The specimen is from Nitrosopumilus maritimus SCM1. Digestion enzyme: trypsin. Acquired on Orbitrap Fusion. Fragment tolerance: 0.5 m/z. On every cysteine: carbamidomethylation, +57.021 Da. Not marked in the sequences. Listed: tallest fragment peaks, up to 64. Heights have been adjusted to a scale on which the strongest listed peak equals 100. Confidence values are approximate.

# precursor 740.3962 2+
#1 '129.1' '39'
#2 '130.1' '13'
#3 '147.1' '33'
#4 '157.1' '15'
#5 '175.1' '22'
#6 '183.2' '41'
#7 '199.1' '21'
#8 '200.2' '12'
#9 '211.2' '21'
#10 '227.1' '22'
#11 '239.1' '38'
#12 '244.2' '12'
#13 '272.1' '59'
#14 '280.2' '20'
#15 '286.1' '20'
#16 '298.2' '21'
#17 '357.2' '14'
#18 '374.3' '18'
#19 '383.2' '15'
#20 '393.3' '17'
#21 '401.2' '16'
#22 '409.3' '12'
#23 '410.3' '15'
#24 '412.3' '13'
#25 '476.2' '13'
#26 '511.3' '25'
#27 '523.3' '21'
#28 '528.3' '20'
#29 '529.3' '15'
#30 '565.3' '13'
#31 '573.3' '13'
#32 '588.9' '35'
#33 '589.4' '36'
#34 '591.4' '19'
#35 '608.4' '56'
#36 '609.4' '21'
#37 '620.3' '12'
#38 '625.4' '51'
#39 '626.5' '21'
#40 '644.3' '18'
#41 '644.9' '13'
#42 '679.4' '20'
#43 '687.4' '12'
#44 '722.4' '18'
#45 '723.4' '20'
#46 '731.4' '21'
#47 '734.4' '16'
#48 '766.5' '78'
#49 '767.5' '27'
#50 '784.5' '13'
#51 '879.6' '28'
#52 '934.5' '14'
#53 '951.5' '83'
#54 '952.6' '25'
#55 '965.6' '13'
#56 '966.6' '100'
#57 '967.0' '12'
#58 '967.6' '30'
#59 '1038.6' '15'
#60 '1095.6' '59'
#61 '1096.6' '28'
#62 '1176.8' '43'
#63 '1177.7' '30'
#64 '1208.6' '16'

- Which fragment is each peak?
  966.6 -> y(9), 951.5 -> b(10)-H2O, 766.5 -> y(7), 608.4 -> y(5), 1176.8 -> y(11), 129.1 -> y(1)-H2O, 588.9 -> y(11)^2+, 147.1 -> y(1) or a(2), 1177.7 -> y(11) 13C, 879.6 -> y(8), 767.5 -> y(7) 13C, 511.3 -> y(4), 952.6 -> b(10)-H2O 13C, 175.1 -> b(2), 609.4 -> y(5) 13C, 731.4 -> precursor-H2O^2+, 286.1 -> b(3)-H2O, 679.4 -> y(6), 591.4 -> y(5)-NH3, 374.3 -> y(3), 401.2 -> b(4), 157.1 -> b(2)-H2O, 383.2 -> b(4)-H2O, 573.3 -> a(6)

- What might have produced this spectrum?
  {"SSEPISISAPHNLK": "99%"}

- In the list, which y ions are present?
  y3, y4, y5, y6, y7, y8, y9 and y11.

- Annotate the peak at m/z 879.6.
  The m/z 879.6 peak is y(8), meaning the last 8 residues (ISAPHNLK), charge 1+.